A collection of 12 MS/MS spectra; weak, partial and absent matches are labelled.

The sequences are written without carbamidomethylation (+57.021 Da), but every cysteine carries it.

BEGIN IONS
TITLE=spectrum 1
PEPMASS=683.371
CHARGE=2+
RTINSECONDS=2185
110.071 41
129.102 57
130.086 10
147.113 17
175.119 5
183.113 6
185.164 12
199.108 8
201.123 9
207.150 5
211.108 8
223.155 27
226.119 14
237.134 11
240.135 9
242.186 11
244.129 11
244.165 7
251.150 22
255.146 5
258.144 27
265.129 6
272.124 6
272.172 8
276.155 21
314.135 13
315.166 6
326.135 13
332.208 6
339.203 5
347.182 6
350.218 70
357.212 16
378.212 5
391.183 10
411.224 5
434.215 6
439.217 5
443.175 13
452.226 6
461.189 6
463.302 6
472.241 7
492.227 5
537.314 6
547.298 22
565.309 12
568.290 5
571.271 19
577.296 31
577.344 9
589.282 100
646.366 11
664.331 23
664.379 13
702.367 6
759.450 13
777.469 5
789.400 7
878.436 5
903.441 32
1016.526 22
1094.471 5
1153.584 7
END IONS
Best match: IVHINSIPTN(+0.98)EK
ID confidence: high
Elemental formula: C60H100N16O20
Theoretical neutral mass: 1364.7300 Da
Protein match: Synaptopodin-2 (SYNPO2, Q9UMS6)
Interpreted peaks: y5 (589.282), b3 (350.218), y1-H2O (129.102), imm. H (110.071), y8 (903.441), y10²⁺ (577.296), int(HI-CO) (223.155), y2-H2O (258.144), y9 (1016.526), int(HI) (251.150), y2 (276.155), y5-H2O (571.271), y1 (147.113), int(PTN(+0.98)E) (443.175), b7-H2O (759.450), b6 (664.379), int(PTN(+0.98)) (314.135), a2 (185.164), b6-H2O (646.366), int(VH) (237.134), y1-NH3 (130.086), y3 (391.183), int(SI) (201.123), b5 (577.344), int(PT) (199.108), y10 (1153.584), y7 (789.400), y8²⁺ (452.226), b3-H2O (332.208), int(INS) (315.166), int(SI-H2O) (183.113), y6 (702.367), b4 (463.302), y4 (492.227), y10-H2O²⁺ (568.290), b7 (777.469)

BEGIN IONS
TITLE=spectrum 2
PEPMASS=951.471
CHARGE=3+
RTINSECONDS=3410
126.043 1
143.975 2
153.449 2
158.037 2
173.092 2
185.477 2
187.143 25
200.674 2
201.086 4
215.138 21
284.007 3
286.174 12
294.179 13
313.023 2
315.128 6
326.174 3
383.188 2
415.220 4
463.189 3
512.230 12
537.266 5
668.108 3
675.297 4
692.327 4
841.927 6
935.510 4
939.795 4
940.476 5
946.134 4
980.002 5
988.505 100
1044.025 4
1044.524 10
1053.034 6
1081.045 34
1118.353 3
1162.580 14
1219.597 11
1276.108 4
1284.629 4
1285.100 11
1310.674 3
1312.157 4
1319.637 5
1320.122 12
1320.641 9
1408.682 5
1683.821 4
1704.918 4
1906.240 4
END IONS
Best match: TLAENYGQPGATQITASVDRLQ(+0.98)QDFK
ID confidence: medium
Next best: TLAENYGQPGATQ(+0.98)ITASVDRLQQDFK - very low
Protein match: Tetraspanin-11 (TSPAN11, A1L157)
Interpreted peaks for the leading candidate: y18²⁺ (988.505), y20²⁺ (1081.045), a2 (187.143), b2 (215.138), y21²⁺ (1162.580), y2 (294.179), b5-NH3 (512.230), b3 (286.174), y22²⁺ (1219.597), y19-NH3²⁺ 13C (1044.524), int(AEN) (315.128), y4 (537.266), y18-NH3²⁺ (980.002), y12 (1408.682), y24²⁺ (1319.637), y19-NH3²⁺ (1044.025), b6-NH3 (675.297), b4 (415.220), y7 (935.510), b6 (692.327), int(AE) (201.086), int(NYGQ) (463.189), int(AT) (173.092)

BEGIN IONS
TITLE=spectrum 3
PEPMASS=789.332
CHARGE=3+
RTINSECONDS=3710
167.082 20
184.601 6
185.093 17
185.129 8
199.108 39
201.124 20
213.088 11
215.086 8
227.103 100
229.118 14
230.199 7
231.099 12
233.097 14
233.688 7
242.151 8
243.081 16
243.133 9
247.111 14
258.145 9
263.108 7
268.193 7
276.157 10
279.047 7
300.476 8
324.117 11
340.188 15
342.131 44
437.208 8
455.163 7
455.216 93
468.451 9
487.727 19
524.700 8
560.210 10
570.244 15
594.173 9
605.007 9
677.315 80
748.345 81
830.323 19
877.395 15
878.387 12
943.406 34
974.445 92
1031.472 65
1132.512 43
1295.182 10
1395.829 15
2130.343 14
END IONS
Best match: EMDPEIDIMCTGPEAGNTEEK
ID confidence: fairly high
Elemental formula: C95H152N24O40S3
Theoretical neutral mass: 2364.9760 Da
Protein match: Inositol 1,4,5-trisphosphate-gated calcium channel ITPR2 (ITPR2, Q14571)
Interpreted peaks: int(PE) (227.103), int(DPEI) (455.216), y9 (974.445), y7 (748.345), y6 (677.315), y10 (1031.472), int(DPE) (342.131), y11 (1132.512), int(PE-CO) (199.108), b8 (943.406), int(ID-CO) (201.124), b7 (830.323), y9²⁺ (487.727), int(DP-CO) (185.093), b2-H2O (243.081), y8 (877.395), int(PEI) (340.188), int(ID) (229.118), a2 (233.097), int(TE) (231.099), int(DPE-H2O) (324.117), int(DP) (213.088), y2 (276.157), y2-H2O (258.145), int(EI) (243.133), b4-H2O (455.163)

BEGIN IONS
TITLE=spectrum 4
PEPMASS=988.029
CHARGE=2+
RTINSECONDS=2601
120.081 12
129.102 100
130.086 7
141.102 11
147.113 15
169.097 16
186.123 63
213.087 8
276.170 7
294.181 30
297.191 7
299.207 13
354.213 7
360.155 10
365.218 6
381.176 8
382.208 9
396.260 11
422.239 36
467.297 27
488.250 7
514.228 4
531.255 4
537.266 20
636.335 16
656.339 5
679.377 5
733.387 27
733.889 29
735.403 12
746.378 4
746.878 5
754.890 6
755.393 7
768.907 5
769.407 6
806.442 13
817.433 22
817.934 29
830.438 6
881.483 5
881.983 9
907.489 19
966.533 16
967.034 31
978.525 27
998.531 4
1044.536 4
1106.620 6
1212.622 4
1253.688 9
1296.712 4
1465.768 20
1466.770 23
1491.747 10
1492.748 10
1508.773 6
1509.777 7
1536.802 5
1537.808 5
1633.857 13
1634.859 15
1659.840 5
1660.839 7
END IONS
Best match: (+43.01)-IGKPAPDFKATAVVDGAFK
ID confidence: high
Elemental formula: C91H143N23O26
Theoretical neutral mass: 1974.0575 Da
Protein match: Peroxiredoxin-2 (PRDX2, P32119)
Interpreted peaks: a1 (129.102), a2 (186.123), y4 (422.239), y2 (294.181), y14²⁺ 13C (733.889), y16²⁺ 13C (817.934), y10 (978.525), y14²⁺ (733.387), y14 13C (1466.770), y16²⁺ (817.433), y14 (1465.768), y5 (537.266), y9 (907.489), y6 (636.335), int(PA) (169.097), y1 (147.113), y16 13C (1634.859), y8 (806.442), y16 (1633.857), imm. F (120.081), y7 (735.403), int(PA-CO) (141.102), int(PDF) (360.155), y12 (1253.688), y17²⁺ 13C (881.983), int(PAPD) (381.176), int(PD) (213.087), int(KPA) (297.191), int(GKPA) (354.213), y2-H2O (276.170), int(PDFK) (488.250), y1-NH3 (130.086), y11 (1106.620), y3 (365.218), y15²⁺ 13C (769.407), y15²⁺ (768.907), y15 13C (1537.808), int(PAPDFK) (656.339), y17²⁺ (881.483), y15 (1536.802)

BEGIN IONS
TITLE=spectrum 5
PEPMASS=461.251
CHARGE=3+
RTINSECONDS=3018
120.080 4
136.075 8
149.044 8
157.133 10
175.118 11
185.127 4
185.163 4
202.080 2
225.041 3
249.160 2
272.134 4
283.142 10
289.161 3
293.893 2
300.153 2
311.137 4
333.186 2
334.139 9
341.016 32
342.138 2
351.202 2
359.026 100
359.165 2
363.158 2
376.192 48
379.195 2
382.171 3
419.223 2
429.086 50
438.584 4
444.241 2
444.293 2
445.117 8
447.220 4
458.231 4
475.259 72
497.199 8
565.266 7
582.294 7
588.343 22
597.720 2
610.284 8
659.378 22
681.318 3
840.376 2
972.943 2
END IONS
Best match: YFADLIAIVSNR
ID confidence: high
Elemental formula: C64H100N16O18
Theoretical neutral mass: 1380.7402 Da
Protein match: Cyclin-J (CCNJ, Q5T5M9)
Interpreted peaks: y4 (475.259), y3 (376.192), y6 (659.378), y5 (588.343), y1 (175.118), a2 (283.142), int(IA-CO) (157.133), int(FAD) (334.139), b4 (497.199), b5 (610.284), imm. Y (136.075), y2-NH3 (272.134), y4-NH3 (458.231), int(FADL) (447.220), int(IA) (185.127), b2 (311.137), imm. F (120.080), y2 (289.161), b3 (382.171), int(ADL) (300.153), int(SN) (202.080), y3-NH3 (359.165)

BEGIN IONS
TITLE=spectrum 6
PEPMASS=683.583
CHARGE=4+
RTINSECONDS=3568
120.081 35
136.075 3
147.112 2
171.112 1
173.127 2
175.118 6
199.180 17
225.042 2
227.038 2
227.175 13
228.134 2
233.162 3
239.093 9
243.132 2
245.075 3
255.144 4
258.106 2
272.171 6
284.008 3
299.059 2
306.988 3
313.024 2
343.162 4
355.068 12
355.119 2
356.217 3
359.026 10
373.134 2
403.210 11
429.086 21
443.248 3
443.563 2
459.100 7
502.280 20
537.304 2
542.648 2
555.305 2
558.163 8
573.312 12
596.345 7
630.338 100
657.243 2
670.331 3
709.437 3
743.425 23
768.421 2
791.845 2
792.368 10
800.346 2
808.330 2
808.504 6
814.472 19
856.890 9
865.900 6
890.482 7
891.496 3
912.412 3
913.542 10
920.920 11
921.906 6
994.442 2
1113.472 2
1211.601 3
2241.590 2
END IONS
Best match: LLESLQENHFQEDEQFLGAVMPR picked at isotope +1
ID confidence: fairly high
Elemental formula: C120H184N32O39S
Theoretical neutral mass: 2729.3119 Da
Protein match: Selenide, water dikinase 1 (SEPHS1, P49903)
Interpreted peaks: y6 (630.338), imm. F (120.081), y7 (743.425), y4 (502.280), a2 (199.180), b2 (227.175), y5 (573.312), y3 (403.210), b15²⁺ (920.920), b13²⁺ (792.368), b14²⁺ (856.890), y8 (890.482), y2 (272.171), y1 (175.118), y2-NH3 (255.144), b15-NH3²⁺ (912.412), b4 (443.248), b11²⁺ (670.331), int(ED) (245.075), b3 (356.217), b10 (1211.601), int(QED) (373.134), b16²⁺ (994.442), int(GAV) (228.134), int(QE) (258.106), y4-NH3²⁺ (243.132), int(LG) (171.112)

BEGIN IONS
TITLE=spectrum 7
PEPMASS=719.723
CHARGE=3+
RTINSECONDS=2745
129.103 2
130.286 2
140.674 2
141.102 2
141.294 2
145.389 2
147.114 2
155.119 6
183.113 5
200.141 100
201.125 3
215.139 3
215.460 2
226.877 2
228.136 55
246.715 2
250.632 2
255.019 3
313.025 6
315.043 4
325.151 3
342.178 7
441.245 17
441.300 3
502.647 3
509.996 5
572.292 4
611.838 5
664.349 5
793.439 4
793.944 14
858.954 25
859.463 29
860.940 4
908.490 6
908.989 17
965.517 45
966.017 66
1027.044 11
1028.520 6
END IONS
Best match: NLNVMFIETSAKTGYNVKK
ID confidence: fairly high
Elemental formula: C96H157N25O29S
Theoretical neutral mass: 2156.1300 Da
Protein match: Ras-related protein Rab-41 (RAB41, Q5JT25)
Interpreted peaks: a2 (200.141), y17²⁺ 13C (966.017), b2 (228.136), y17²⁺ (965.517), y15²⁺ 13C (859.463), y15²⁺ (858.954), b4 (441.245), b3 (342.178), y16²⁺ (908.490), y14²⁺ (793.439), b5 (572.292), b3-NH3 (325.151), y1 (147.114), y1-H2O (129.103)

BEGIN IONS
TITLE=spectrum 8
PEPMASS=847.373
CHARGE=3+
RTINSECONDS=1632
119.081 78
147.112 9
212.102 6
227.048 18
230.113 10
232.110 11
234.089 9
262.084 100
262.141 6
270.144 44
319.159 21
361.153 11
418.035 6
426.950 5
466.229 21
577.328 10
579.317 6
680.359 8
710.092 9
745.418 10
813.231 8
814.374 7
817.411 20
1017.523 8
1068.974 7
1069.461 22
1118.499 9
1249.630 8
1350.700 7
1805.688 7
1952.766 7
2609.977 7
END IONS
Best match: (+43.01)-TCVADESAENCDKSLHTLFGDK
ID confidence: fairly high
Elemental formula: C103H162N30O41S2
Theoretical neutral mass: 2539.0955 Da
Protein match: Albumin (ALB, P02768)
Interpreted peaks: y4 (466.229), y3 (319.159), y7 (817.411), y1 (147.112), y20²⁺ (1118.499), y9 (1017.523), y6 (680.359), y19²⁺ (1068.974), y5 (579.317), y2 (262.141)

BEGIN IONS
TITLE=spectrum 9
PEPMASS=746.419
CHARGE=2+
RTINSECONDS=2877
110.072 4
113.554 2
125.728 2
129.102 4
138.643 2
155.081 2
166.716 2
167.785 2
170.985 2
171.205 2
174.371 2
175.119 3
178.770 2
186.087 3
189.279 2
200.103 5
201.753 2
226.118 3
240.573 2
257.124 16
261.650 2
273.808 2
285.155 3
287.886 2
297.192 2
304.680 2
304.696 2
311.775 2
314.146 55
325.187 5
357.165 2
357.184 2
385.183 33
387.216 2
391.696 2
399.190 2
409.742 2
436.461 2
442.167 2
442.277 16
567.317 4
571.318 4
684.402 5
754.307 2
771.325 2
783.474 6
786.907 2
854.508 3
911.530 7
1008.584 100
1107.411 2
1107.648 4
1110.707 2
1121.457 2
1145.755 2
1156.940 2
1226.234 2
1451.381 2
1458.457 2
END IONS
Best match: (+43.01)-GVGGAVPGAVLEPVAR
ID confidence: high
Elemental formula: C65H110N20O20
Theoretical neutral mass: 1490.8205 Da
Protein match: Plakophilin-3 (PKP3, Q9Y446)
Interpreted peaks: y10 (1008.584), b4 (314.146), b5 (385.183), y4 (442.277), b3 (257.124), y9 (911.530), y7 (783.474), b2 (200.103), int(GAVP) (325.187), y6 (684.402), y5 (571.318), y11 (1107.648), int(PGAVLE) (567.317), int(VGGA) (285.155), y1 (175.119), int(PGA) (226.118), y8 (854.508), int(GGA) (186.087), int(PG) (155.081)

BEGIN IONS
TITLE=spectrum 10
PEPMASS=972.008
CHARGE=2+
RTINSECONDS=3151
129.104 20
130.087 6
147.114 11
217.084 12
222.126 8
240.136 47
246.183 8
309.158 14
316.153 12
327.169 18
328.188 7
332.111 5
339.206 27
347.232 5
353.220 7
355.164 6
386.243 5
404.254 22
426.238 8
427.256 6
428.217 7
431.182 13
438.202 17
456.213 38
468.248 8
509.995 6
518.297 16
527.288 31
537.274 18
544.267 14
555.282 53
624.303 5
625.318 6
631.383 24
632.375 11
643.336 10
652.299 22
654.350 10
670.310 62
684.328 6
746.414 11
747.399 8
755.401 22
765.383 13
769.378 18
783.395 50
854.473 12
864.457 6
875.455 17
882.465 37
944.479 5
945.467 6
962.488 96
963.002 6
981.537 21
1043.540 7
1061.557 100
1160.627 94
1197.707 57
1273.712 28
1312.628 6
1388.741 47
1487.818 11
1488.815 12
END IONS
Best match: (-17.03)-QKSEVDIVVSEDLNGTVK
ID confidence: high
Elemental formula: C83H139N21O32
Theoretical neutral mass: 1941.9895 Da
Protein match: Inhibitor of nuclear factor kappa-B kinase subunit beta (IKBKB, O14920)
Interpreted peaks: y10 (1061.557), y9 (962.488), y11 (1160.627), b6 (670.310), b5 (555.282), b7 (783.395), b2 (240.136), y13 (1388.741), b4 (456.213), b8 (882.465), a5 (527.288), y12 (1273.712), y6 (631.383), y4 (404.254), a7 (755.401), b6-H2O (652.299), b9 (981.537), y1-H2O (129.104), b5-H2O (537.274), b3 (327.169), y8 (875.455), b4-H2O (438.202), y5 (518.297), b3-H2O (309.158), int(SEVD) (431.182), b7-H2O (765.383), int(SE) (217.084), a8 (854.473), y14 13C (1488.815), int(SEV) (316.153), y14 (1487.818), y1 (147.114), y7 (746.414), b2-H2O (222.126), y2 (246.183), y10-H2O (1043.540), int(VDI) (328.188), a4 (428.217), prec-H2O²⁺ (963.002), y1-NH3 (130.087), y9-NH3 (945.467), int(VDIV) (427.256), b8-H2O (864.457), b12 (1312.628), y9-H2O (944.479), y4-H2O (386.243), y3 (347.232), int(SED) (332.111)

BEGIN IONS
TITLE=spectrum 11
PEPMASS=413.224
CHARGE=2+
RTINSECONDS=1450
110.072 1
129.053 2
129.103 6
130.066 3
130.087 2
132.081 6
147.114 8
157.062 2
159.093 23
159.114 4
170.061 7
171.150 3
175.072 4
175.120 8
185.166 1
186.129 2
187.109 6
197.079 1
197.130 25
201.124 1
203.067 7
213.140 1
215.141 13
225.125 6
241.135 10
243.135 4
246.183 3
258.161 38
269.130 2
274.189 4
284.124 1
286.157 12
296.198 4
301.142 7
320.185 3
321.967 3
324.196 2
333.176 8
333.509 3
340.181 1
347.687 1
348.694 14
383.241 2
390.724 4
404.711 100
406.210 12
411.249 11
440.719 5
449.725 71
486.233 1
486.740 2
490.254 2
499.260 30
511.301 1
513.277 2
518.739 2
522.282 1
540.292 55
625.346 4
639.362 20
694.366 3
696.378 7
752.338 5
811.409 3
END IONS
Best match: WVEHVR
ID confidence: high
Elemental formula: C38H56N12O9
Theoretical neutral mass: 824.4293 Da
Protein match: Ras-related protein Rab-41 (RAB41, Q5JT25)
Interpreted peaks: prec-NH3²⁺ (404.711), y4 (540.292), a2 (258.161), imm. W (159.093), y5 (639.362), b2 (286.157), y3 (411.249), y1 (175.120), y2 (274.189), y5²⁺ (320.185), y4-H2O (522.282), imm. H (110.072)

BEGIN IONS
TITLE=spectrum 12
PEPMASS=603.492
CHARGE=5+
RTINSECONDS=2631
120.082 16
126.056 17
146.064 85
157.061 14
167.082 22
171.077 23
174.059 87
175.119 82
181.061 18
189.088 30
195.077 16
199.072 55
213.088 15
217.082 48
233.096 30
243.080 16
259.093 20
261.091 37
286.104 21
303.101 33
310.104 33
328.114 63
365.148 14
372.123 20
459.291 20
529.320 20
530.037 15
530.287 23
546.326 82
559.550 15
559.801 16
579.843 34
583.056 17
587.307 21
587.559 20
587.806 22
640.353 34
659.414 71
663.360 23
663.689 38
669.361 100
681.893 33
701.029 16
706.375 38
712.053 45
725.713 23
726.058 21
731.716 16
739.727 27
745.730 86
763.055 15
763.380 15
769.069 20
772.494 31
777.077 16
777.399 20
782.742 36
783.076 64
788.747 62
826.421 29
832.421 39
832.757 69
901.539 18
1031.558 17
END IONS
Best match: (+42.01)-MESEMETQSARAEEGFTQVTRKGGRR
ID confidence: fairly high
Elemental formula: C121H201N41O45S2
Theoretical neutral mass: 3012.4142 Da
Protein match: RNA-binding protein PNO1 (PNO1, Q9NRX1)
Interpreted peaks: y18³⁺ (669.361), b1 (174.059), y20³⁺ (745.730), a1 (146.064), y1 (175.119), y22³⁺ 13C (832.757), y21³⁺ (788.747), y19³⁺ (712.053), y22³⁺ (832.421), y10²⁺ (579.843), y17³⁺ (640.353), b2 (303.101), y12²⁺ (681.893), b3-H2O (372.123), y9²⁺ (529.320), imm. F (120.082)

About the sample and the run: The analysed material came from Homo sapiens. Enzymatic digestion was performed using trypsin. Fragmentation method: HCD.